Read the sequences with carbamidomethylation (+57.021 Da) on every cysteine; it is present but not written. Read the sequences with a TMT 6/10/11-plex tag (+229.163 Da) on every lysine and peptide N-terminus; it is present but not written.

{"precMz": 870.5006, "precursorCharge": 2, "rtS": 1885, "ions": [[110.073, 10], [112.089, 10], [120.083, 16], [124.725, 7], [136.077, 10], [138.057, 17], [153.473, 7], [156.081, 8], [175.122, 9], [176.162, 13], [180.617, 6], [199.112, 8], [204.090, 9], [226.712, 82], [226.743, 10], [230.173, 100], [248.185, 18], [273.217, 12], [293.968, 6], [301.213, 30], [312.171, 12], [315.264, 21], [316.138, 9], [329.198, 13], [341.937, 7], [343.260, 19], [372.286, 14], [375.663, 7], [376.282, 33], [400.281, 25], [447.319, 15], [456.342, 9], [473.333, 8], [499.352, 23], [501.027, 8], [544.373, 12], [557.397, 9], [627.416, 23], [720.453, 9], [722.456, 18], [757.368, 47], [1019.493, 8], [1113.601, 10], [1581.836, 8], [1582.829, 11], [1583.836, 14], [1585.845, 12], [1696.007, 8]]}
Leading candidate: AVVQFEDFQAK
Estimated probability: 99%
Chemical formula: C75[13C]8H128N16[15N]2O22
Calculated monoisotopic mass: 1738.9660 Da
Precursor error: +11.9 ppm
Intensity explained: 40%
Bond coverage: 7 of 10
Measured neutral mass: 1738.987 Da
Annotation: 120.08 (Imm-F), 230.17 (cleaved tag), 273.22 (a1), 301.21 (b1), 372.29 (a2), 376.28 (y1), 400.28 (b2), 447.32 (y2), 499.35 (b3), 627.42 (b4), 722.46 (y4), 1113.60 (y7)

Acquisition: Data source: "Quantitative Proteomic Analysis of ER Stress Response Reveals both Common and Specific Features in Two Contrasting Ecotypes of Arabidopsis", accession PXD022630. Sample organism: Arabidopsis thaliana. Sample details: material: whole seedlings. The digesting enzyme was trypsin. Fragmentation: HCD; instrument: Q Exactive.